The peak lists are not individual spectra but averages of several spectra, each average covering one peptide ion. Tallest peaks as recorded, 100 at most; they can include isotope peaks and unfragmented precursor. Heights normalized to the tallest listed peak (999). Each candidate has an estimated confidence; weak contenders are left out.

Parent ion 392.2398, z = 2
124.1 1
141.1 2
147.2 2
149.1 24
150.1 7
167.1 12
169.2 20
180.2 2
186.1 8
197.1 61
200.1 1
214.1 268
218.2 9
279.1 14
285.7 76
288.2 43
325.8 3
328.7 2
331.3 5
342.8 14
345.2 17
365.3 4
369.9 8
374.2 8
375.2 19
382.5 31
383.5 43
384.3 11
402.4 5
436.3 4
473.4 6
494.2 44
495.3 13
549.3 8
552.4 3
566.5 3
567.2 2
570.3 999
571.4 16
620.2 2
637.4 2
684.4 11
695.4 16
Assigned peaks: y6 (570.3), b2 (214.1), y6(2+) (285.7), b2-NH3 (197.1), precursor-H2O(2+) (383.5), y6 isotope (571.4)
Sequence: VNPAAIAK
Match confidence: 0.90
Alternative assignments: n/a
Modifications: none; Elemental formula: C35H62N10O10; Calculated mass: 782.4650 Da; Explained intensity: 79%; Bonds covered: 1 of 7; Protein: Small ribosomal subunit protein eS26A (rps2601, Q9UT56); Location: 110-117; Taxon: Schizosaccharomyces pombe; Residues the ladder does not order: V1-N2, P3-K8

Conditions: The sample analysed here came from Schizosaccharomyces pombe. MS/MS fragmentation: CID. Fragments were measured at unit resolution, so match them within 0.5 m/z.